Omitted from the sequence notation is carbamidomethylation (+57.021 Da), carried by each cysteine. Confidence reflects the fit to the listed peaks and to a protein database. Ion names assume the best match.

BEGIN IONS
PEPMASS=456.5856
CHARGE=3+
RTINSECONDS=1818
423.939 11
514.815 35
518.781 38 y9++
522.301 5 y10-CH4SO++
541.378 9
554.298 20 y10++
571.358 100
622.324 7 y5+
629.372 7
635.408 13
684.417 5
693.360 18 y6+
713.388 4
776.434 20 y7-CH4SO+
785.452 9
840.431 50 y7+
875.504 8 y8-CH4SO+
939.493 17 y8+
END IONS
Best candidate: FIAPVFAEM(ox)AKK (confident)
Chemical formula: C65H102N14O16S; Bond coverage: 6 of 11; Source protein: Thioredoxin H5 (TRX5, Q39241); Species: Arabidopsis thaliana; Neutral mass: 1366.735 Da; Residues the ladder does not order: F1-I2, E8-K12

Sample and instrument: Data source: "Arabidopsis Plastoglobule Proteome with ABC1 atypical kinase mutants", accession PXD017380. Derived from Arabidopsis thaliana. Conditions of this sample: strain: Col-0; time: 2.5 weeks growth; medium: soil, 16 hour photoperiod. Protein cleavage by trypsin. MS used: Q Exactive.